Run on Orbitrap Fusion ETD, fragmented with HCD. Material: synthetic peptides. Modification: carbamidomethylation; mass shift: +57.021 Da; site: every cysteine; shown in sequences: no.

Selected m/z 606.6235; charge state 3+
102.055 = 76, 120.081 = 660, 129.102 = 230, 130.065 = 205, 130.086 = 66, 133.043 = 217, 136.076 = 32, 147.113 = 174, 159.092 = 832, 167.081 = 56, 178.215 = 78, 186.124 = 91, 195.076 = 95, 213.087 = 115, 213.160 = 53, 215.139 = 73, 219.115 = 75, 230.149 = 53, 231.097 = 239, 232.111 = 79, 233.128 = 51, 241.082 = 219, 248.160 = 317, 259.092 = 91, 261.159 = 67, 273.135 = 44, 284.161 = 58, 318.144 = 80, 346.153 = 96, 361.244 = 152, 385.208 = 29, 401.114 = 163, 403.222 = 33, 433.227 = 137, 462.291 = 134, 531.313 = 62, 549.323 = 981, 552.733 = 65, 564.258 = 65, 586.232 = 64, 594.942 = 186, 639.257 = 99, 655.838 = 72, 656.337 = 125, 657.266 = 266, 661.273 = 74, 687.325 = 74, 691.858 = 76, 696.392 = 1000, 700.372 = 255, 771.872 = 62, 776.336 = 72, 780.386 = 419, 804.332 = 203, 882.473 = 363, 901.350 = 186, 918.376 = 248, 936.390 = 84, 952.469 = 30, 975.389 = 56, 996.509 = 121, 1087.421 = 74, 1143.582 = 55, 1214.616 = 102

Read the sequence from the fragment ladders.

From precursor m/z 606.6235 and charge 3+, the neutral mass comes to 1816.849 Da.

In the y series, reading runs from the C-terminus and begins at water plus a proton (19.018):
y1 147.113: +128.095 = K
y2 248.160: +101.047 = T
y3 361.244: +113.084 = L/I
y4 462.291: +101.047 = T
y5 549.323: +87.032 = S
y6 696.392: +147.069 = F
y7 882.473: +186.081 = W
y8 996.509: +114.036 = N
y9 1143.582: +147.073 = F
y10 1214.616: +71.034 = A
From the last y ion up to MH+: 603.24 = a stretch of undetermined residues

Series: b; read from: N-terminus; start: a proton (1.007):
b2 259.092: +258.085 = a mass that would fit E + E
b(n) 936.390: +677.298 = a stretch of undetermined residues

Between the cleavages of b 259.092 and y 1214.616, by the precursor mass: 345.16 = a stretch of undetermined residues

Together the steps give <258.085><345.16>AFNWFSTLTK, with each open stretch written as its mass. Mass does not tell L from I, so L stands for either.

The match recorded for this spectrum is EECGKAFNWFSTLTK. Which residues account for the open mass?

- EE: calculated 258.085, observed 258.085
- C[Carbamidomethyl]GK: calculated 345.147, observed 345.16
Its calculated mass is 1816.845 Da, and the precursor gives 1816.849.

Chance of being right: 99%
Annotated peaks: 102.055 a1, 120.081 F immonium, 129.102 y1-H2O, 130.086 y1-NH3, 133.043 C(cam) immonium, 147.113 y1, 159.092 W immonium, 186.124 internal GK, 215.139 internal TL, 219.115 internal AF, 230.149 y2-H2O, 231.097 a2, 241.082 b2-H2O, 248.160 y2, 259.092 b2, 346.153 internal CGK, 361.244 y3, 401.114 b3-H2O, 403.222 internal STLT, 433.227 y7-NH3++, 462.291 y4, 531.313 y5-H2O, 549.323 y5, 552.733 b9-H2O++, 586.232 b5-H2O, 657.266 b6-H2O, 691.858 y12-NH3++, 696.392 y6, 700.372 y12++, 771.872 y13-NH3++, 780.386 y13++, 804.332 b7-H2O, 882.473 y7, 918.376 b8-H2O, 936.390 b8, 996.509 y8, 1143.582 y9, 1214.616 y10